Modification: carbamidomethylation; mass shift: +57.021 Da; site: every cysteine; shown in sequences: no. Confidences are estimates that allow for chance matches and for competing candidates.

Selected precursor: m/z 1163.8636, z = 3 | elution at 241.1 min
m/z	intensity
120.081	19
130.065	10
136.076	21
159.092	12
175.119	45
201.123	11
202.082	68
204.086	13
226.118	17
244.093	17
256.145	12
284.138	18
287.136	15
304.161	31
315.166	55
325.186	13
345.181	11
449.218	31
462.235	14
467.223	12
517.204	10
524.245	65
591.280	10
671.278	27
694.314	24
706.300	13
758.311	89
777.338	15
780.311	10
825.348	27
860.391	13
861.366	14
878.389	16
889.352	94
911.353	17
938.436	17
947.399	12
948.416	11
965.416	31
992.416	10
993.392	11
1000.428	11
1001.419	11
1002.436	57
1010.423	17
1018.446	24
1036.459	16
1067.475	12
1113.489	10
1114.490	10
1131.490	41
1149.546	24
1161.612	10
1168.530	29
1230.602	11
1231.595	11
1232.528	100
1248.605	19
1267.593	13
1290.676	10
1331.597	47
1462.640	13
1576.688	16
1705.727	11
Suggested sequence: SNLFEDATSALVTGQSYENMVTEIMSM(+15.99)GYER [90%]
Modifications: oxidation on M27 | Molecular formula: C147H229N37O55S3 | Precursor mass error: +7.7 ppm | Backbone bonds with an ion: 25 of 30 | Protein match: UV excision repair protein RAD23 homolog B (RAD23B, P54727) | Location: 174-204 | Taxon: Homo sapiens | Order taken from the database: S1-N2, T13-Y17
Labelled peaks: y10 = 1232.528, y7 = 889.352, y6 = 758.311, b2 = 202.082, y4 = 524.245, y8 = 1002.436, b3 = 315.166, y11 = 1331.597, y1 = 175.119, y9 = 1131.490, y2 = 304.161, y3-H2O = 449.218, b9 = 965.416, y10-CH4SO = 1168.530, y5 = 671.278, b10-H2O = 1018.446, y6-CH4SO = 694.314, b11 = 1149.546, imm. Y = 136.076, imm. F = 120.081, b12 = 1248.605, internal-EN = 244.093, y8-CH4SO = 938.436, b10 = 1036.459, b8 = 878.389, y13 = 1576.688, b7 = 777.338, y2-NH3 = 287.136, b4 = 462.235, b8-NH3 = 861.366, y12 = 1462.640, y11-CH4SO = 1267.593, b6 = 706.300, b8-H2O = 860.391, y3 = 467.223, y9-CH4SO = 1067.475, b9-H2O = 947.399, y14 = 1705.727, b12-NH3 = 1231.595, internal-VT = 201.123, b12-H2O = 1230.602, b5 = 591.280, y9-H2O M+1 = 1114.490, y9-H2O = 1113.489

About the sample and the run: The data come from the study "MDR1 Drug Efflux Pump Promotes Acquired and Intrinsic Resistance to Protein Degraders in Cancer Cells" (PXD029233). Sample: Homo sapiens. Experimental condition: strain: SUM159; material: cancer cells; resistance: MZ1-resistant; extract: total proteome. Enzyme: trypsin. Fragmentation was carried out by HCD.